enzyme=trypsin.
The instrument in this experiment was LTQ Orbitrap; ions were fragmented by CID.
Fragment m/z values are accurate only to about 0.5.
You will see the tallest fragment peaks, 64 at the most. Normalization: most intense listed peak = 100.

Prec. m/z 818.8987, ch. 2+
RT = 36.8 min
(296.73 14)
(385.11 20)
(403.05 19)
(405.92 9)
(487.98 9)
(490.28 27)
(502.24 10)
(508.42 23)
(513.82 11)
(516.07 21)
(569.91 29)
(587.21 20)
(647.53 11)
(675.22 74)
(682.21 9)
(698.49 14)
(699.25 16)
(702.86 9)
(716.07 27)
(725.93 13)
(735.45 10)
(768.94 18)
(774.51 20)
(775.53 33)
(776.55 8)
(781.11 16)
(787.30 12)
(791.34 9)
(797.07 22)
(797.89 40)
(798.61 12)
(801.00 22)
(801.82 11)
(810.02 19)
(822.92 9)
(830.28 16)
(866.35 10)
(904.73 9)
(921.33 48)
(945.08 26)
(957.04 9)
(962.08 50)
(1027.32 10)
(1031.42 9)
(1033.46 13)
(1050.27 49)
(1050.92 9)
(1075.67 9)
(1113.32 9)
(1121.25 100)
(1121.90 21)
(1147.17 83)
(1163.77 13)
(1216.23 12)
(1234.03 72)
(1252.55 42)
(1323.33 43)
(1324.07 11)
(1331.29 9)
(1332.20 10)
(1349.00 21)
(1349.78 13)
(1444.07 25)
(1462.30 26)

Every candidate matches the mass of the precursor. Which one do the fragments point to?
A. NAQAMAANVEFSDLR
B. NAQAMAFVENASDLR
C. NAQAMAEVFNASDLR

Answer: C

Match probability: 99%
Annotated peaks:
1121.25: y_10
1147.17: b_11
675.22: y_6
962.08: b_9
1050.27: y_9
921.33: y_8
1323.33: y_12
1252.55: y_11
490.28: y_4
716.07: b_7
797.07: b_8-H2O
516.07: b_5
587.21: b_6
385.11: b_4
810.02: prec-H2O(2+)
403.05: y_3
699.25: b_7-NH3
487.98: a_5
1331.29: b_13-H2O